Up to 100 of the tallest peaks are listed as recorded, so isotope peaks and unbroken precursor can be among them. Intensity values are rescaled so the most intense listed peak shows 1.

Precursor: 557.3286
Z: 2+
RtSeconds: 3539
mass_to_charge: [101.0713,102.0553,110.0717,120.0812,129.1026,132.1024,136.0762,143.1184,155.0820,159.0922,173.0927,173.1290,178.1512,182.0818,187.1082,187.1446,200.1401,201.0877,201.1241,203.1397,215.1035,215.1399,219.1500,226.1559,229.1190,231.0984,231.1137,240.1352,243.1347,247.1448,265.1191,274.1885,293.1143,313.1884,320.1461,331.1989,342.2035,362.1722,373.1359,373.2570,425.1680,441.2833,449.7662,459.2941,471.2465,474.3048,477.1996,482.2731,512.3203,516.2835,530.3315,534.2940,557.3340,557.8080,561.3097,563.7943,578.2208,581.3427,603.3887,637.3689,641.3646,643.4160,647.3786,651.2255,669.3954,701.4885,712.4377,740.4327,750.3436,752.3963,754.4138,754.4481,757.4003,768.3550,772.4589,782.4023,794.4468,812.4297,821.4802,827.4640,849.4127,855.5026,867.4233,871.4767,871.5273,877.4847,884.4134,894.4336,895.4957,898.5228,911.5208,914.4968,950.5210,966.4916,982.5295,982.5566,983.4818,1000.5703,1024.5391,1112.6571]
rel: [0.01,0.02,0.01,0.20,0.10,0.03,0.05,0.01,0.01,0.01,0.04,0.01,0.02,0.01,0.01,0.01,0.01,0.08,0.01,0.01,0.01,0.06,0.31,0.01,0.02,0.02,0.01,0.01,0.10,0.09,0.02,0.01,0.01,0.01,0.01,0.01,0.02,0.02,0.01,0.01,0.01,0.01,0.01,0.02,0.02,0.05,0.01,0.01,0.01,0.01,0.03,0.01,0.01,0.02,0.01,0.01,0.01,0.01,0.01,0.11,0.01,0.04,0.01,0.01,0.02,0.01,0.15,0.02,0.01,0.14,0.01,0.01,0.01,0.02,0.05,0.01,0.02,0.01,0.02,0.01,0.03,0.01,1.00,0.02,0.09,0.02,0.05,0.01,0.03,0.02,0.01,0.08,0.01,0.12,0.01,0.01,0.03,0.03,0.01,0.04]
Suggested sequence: IEVEIAKQAL
Chance of being right: 90%
Could also be: none in contention
Formula: C50H88N12O16; Intensity explained: 15%; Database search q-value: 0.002; From protein: Microtubule cross-linking factor 3 (MTCL3, Q5TF21); Location: 477-486; Order not shown by the fragments: none
Annotated peaks: 101.0713 Q immonium; 102.0553 E immonium; 132.1024 y1; 203.1397 y2; 215.1399 a2; 243.1347 b2; 313.1884 y3-H2O; 331.1989 y3; 342.2035 b3; 441.2833 y4-H2O; 459.2941 y4; 471.2465 b4; 530.3315 y5; 557.3340 prec(2+); 643.4160 y6; 754.4481 y7-H2O; 772.4589 y7; 871.5273 y8; 911.5208 b8; 982.5566 b9; 1000.5703 y9
Further peaks fit a co-eluting peptide: FVDDYTVRV/2 at m/z 557.28, with 247.1448 b2; 274.1885 y2; 362.1722 b3; 373.2570 y3; 474.3048 y4; 477.1996 b4; 637.3689 y5; 752.3963 y6; 867.4233 y7; 966.4916 y8

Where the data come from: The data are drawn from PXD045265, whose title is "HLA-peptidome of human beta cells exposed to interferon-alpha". Species sampled: Homo sapiens. Immunopeptidomics of the human ECN90 beta-cell line, resting or exposed to interferon-alpha, to see how the cytokine changes the HLA class I peptide repertoire. Only interferon-alpha-treated runs are present in this subset, with biological replicates split into odd and even HPLC fractions. The sample: strain: ECN90 beta-cell line; material: pancreatic beta cells; treatment: interferon-alpha; fraction: even HPLC fractions pool. Digestion: none; peptides measured without protease treatment. Recorded on Q Exactive HF.